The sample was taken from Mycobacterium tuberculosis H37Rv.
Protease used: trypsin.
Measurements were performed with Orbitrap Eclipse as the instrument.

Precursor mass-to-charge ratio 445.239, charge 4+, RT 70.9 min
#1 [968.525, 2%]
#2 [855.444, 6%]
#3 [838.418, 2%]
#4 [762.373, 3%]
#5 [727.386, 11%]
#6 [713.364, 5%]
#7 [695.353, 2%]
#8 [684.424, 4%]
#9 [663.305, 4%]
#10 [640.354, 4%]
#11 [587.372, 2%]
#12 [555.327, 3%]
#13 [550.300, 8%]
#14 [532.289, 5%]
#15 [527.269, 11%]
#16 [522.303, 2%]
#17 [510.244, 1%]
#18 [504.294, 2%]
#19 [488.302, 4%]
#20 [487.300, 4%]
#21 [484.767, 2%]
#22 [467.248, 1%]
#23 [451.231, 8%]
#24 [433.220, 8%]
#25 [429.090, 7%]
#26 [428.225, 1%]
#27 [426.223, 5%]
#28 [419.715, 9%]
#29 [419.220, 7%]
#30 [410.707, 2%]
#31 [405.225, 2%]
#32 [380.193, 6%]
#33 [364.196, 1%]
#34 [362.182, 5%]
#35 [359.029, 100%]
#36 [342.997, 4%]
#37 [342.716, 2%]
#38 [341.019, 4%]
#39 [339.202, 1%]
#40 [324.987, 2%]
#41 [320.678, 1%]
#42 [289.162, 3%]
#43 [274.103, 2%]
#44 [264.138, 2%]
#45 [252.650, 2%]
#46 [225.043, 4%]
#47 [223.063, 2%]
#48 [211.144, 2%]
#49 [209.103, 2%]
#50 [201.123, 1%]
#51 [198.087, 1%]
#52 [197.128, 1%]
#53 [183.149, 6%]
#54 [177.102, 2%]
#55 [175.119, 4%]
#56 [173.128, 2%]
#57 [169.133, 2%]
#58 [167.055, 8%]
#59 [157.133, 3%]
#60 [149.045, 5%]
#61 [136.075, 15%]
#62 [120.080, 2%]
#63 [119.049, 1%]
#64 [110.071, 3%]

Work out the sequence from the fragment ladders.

The precursor m/z of 445.239 at charge 4+ translates to a neutral mass of 1776.927 Da.

y ladder, starting at 19.018 for water plus a proton, read from the C-terminus:
y1 175.119: +156.101 = R
y2 289.162: +114.043 = N
y3 426.223: +137.061 = H
y4 527.269: +101.046 = T
y5 640.354: +113.085 = L/I
y6 727.386: +87.032 = S
y7 855.444: +128.058 = Q
y8 968.525: +113.081 = L/I
Beyond the last y ion, up to the whole peptide (MH+): 809.41 = a gap (residues unknown)

b ladder, starting at 1.007 for a proton, read from the N-terminus:
b 380.193: +379.186 = a gap (residues unknown)
b 451.231: +71.038 = A
b 550.300: +99.069 = V
b 713.364: +163.064 = Y

Given the precursor mass, the b ion at 713.364 and the y ion at 968.525 break bonds that are 97.05 apart: P

Together the steps give [379.186 Da]AVYPLQSLTHNR, with each open stretch written as its mass. Read L as L or I.

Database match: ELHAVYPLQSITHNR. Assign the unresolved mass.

379.186 = ELH (calculated 379.186)
Total: 1776.927 Da calculated, 1776.927 Da from the precursor.

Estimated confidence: firm
Marked peaks:
m/z 136.08: immonium Y
m/z 527.27: y4
m/z 727.39: y6
m/z 419.72: y7-NH3 2+
m/z 433.22: b4-H2O
m/z 451.23: b4
m/z 550.30: b5
m/z 419.22: y7-H2O 2+
m/z 855.44: y7
m/z 183.15: internal PL-CO
m/z 380.19: b3
m/z 532.29: b5-H2O
m/z 362.18: b3-H2O
m/z 426.22: y3
m/z 713.36: b6
m/z 640.35: y5
m/z 175.12: y1
m/z 289.16: y2
m/z 110.07: immonium H
m/z 695.35: b6-H2O
m/z 838.42: y7-NH3
m/z 264.14: y4 2+
m/z 968.53: y8
m/z 484.77: y8 2+
m/z 211.14: internal PL
m/z 173.13: internal SI-CO
m/z 522.30: a5
m/z 209.10: internal HA
m/z 320.68: y5 2+
m/z 364.20: y6 2+
m/z 339.20: internal PLQ
m/z 201.12: internal SI
m/z 428.23: y7 2+
m/z 510.24: y4-NH3